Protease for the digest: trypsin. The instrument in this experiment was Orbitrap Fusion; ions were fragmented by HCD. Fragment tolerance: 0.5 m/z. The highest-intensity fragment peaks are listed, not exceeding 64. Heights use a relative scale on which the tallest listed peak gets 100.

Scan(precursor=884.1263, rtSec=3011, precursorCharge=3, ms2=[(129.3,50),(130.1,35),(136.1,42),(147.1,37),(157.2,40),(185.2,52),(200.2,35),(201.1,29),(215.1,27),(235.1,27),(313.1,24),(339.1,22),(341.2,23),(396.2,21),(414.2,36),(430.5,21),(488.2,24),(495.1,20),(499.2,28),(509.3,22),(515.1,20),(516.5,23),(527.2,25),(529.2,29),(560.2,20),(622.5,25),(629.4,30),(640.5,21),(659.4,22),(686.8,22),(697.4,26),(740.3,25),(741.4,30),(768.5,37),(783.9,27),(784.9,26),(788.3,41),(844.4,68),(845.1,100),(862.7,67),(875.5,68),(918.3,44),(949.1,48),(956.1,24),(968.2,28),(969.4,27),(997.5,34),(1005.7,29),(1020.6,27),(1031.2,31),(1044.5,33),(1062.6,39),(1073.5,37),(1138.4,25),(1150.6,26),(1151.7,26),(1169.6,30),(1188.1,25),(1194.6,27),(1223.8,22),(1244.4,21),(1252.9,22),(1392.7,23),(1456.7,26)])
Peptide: IAQTLLNLAKQPDAM(ox)THPDGMQIK
Estimated confidence: 85%
Lower-ranked matches: anything else (15%)
PTMs: oxidation on M15 | Elemental formula: C114H192N32O36S2 | Calculated mass: 2649.3618 Da | Precursor mass error: -1.8 ppm | Matched intensity: 31% | Observed mass: 2649.357 Da | Stretches of unproven order: I1-A2, L8-K10, P12-D13, A14-H17, P18-I23
What each peak is:
y1: 147.1
a2: 157.2
b2: 185.2
b3: 313.1
b4-H2O: 396.2
b4: 414.2
a5: 499.2
b5-H2O: 509.3
b5: 527.2
y14+++: 529.2
b6-H2O: 622.5
b6: 640.5
y14-H2O++: 783.9
y7: 788.3
y17++: 949.1
y19++: 1062.6
y21++: 1169.6
b11: 1194.6
y11: 1244.4
b23++: 1252.9
y13: 1456.7